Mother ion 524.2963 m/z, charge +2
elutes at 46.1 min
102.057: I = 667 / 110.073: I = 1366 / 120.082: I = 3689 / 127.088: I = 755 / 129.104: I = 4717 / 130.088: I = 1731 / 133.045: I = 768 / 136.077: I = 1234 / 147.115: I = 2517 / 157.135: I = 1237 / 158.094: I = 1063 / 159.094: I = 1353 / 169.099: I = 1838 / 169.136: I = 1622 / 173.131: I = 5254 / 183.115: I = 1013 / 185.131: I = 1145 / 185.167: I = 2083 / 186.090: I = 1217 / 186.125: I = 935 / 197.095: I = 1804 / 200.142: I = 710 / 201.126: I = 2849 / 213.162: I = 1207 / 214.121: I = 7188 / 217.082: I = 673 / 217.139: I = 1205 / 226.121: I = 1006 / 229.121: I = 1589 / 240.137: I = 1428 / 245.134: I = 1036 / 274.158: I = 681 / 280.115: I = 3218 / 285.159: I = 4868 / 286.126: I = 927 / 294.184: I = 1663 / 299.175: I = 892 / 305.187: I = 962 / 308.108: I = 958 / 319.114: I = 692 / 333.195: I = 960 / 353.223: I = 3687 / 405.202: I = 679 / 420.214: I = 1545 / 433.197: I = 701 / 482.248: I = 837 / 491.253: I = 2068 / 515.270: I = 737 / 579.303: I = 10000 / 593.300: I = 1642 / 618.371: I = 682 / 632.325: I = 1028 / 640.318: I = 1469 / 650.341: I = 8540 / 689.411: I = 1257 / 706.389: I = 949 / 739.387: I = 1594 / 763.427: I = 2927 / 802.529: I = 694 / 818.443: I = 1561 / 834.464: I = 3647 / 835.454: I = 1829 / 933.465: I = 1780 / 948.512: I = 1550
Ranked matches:
1. VNAIAPGMFK (0.90)
Modifications: none
Chemical formula: C48H78N12O12S
Calculated monoisotopic mass: 1046.5583 Da
Error: +18.8 ppm
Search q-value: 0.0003
Order taken from the database: G7-M8
Fragment matches:
120.082: imm(F)
129.104: y1-H2O+
130.088: y1-NH3+
147.115: y1+
157.135: int. AI-CO
158.094: int. NA-CO
169.099: int. AP
185.131: int. AI
186.090: int. NA
186.125: a2+
197.095: b2-NH3+
214.121: b2+
226.121: int. APG
285.159: b3+
286.126: int. PGM
294.184: y2+
299.175: int. NAI
353.223: int. AIAP
433.197: int. PGMF
482.248: y4+
579.303: y5+
650.341: y6+
763.427: y7+
834.464: y8+
948.512: y9+

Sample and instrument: Digested with trypsin. Spectra were acquired by HCD fragmentation; the instrument was Q Exactive HF-X.